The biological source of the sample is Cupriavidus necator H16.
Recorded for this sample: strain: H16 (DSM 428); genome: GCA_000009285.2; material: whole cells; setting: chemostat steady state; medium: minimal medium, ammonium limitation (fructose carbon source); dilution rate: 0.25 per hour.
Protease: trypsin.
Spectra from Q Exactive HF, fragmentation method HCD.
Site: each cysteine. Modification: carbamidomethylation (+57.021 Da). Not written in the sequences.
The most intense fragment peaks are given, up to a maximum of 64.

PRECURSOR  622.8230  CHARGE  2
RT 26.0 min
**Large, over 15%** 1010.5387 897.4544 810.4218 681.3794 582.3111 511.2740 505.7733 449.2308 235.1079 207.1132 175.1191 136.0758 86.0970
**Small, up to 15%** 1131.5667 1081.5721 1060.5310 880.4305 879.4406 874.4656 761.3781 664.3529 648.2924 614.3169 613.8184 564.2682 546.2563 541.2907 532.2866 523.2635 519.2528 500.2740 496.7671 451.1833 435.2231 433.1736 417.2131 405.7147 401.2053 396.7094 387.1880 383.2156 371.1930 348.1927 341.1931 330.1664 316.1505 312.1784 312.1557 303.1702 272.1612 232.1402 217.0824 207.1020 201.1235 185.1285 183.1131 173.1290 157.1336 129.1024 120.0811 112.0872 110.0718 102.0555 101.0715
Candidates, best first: {"YALSEVAQAHR": 0.99}
Modified residues: none | Calculated mass: 1243.6309 Da | Matched intensity: 91% | Bonds covered: 10 of 10 | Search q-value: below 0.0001 | Protein's organism: Cupriavidus necator | Residues the ladder does not order: none
Marked peaks:
86.0970,imm. L/I
101.0715,imm. Q
102.0555,imm. E
110.0718,imm. H
112.0872,imm. R-17
136.0758,imm. Y
157.1336,int(AL-28)
173.1290,int(LS-28)
175.1191,y1
183.1131,int(LS-18)
185.1285,int(AL)
201.1235,int(LS)
207.1132,a2
217.0824,int(SE)
235.1079,b2
272.1612,int(ALS)
312.1557,int(LSE-18)
312.1784,y2
316.1505,int(SEV)
330.1664,int(LSE)
341.1931,y6(2+)
348.1927,b3
383.2156,y3
387.1880,int(SEVA)
396.7094,y7-18(2+)
401.2053,int(ALSE)
405.7147,y7(2+)
417.2131,b4-18
435.2231,b4
449.2308,y8(2+)
496.7671,y9-18(2+)
505.7733,y9(2+)
511.2740,y4
532.2866,y10-18(2+)
541.2907,y10(2+)
546.2563,b5-18
564.2682,b5
582.3111,y5
613.8184,precursor-18(2+)
664.3529,y6-17
681.3794,y6
810.4218,y7
879.4406,y8-18
880.4305,y8-17
897.4544,y8
1010.5387,y9
1081.5721,y10